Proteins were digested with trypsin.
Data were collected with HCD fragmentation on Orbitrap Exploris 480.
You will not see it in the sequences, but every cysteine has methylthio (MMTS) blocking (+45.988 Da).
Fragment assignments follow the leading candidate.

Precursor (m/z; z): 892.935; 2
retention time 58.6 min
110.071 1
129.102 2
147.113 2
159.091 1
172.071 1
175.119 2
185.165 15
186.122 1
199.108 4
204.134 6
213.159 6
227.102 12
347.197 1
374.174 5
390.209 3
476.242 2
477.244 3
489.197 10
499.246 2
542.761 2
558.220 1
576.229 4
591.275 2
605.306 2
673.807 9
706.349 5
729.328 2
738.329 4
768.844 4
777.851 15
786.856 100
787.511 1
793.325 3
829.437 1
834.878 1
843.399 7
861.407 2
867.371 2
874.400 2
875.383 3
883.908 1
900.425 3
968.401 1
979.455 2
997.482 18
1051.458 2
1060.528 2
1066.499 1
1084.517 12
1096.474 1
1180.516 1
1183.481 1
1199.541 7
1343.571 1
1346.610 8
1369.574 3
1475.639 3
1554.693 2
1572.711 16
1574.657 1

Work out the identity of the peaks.
147.113,y_1 +K
204.134,y_2 +G
390.209,y_3 +W
477.244,y_4 +S
605.306,y_5 +Q
706.349,y_6 +T
900.425,y_8 +GH
997.482,y_9 +P
499.246,y_9 2+
1084.517,y_10 +S
542.761,y_10 2+
1199.541,y_11 +D
1346.610,y_12 +F
673.807,y_12 2+
1475.639,y_13 +E
738.329,y_13 2+
1572.711,y_14 +P
786.856,y_14 2+
213.159,b_2 +VI
129.102,y_1-H2O
186.122,y_2-H2O
1066.499,y_10-H2O
729.328,y_13-H2O 2+
1554.693,y_14-H2O
777.851,y_14-H2O 2+
834.878,y_15-NH3 2+
185.165,a_2
199.108,int(PE-CO)
227.102,int(PE)
489.197,int(PEFD)
576.229,int(PEFDS)
110.071,H immonium
159.091,W immonium

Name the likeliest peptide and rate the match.
VIPEFDSPGHTQSWGK (prob. 99%)

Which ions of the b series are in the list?
b2.

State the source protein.
Beta-hexosaminidase subunit beta (Hexb, Q6AXR4), residues 263 to 278; number of other genes with the same peptide: 1.